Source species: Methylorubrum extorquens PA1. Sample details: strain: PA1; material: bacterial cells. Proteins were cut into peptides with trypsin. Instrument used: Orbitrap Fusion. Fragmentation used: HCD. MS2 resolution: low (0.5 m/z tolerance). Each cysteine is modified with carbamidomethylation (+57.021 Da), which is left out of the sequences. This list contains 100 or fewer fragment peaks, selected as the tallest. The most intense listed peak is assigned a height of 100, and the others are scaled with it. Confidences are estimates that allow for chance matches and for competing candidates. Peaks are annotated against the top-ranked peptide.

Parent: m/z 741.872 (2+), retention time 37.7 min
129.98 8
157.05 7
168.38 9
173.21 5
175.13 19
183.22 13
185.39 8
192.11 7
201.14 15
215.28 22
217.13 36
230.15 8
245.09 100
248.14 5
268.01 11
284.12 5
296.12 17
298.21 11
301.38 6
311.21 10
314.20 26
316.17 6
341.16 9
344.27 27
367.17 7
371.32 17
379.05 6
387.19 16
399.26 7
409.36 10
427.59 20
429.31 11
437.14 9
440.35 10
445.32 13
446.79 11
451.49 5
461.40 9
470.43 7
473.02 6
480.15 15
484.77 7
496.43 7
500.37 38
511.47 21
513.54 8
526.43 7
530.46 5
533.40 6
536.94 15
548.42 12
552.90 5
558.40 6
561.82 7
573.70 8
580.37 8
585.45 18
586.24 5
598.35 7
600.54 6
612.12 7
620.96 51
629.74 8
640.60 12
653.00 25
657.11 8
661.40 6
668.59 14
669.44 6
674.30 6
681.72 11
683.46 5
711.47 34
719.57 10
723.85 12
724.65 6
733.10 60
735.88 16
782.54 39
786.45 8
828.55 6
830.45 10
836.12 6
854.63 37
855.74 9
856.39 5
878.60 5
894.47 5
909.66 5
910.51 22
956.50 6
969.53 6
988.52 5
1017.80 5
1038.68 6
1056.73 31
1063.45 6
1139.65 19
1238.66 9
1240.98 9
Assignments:
- y1+, 175.13
- a2+, 217.13
- b2+, 245.09
- a3+, 316.17
- b3+, 344.27
- b4+, 445.32
- y4+, 461.40
- y5-H2O+, 530.46
- y5+, 548.42
- b6-H2O+, 683.46
- y6+, 711.47
- precursor-H2O++, 733.10
- y7+, 782.54
- y8+, 910.51
- y9+, 1038.68
- y10+, 1139.65
- y11+, 1238.66
Call: MIVTQQAYSANTR - 0.99
Intensity explained: 32%
Backbone bonds with an ion: 9 of 12
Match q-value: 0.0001
Observed mass: 1481.729 Da
Order taken from the database: M1-I2, A10-T12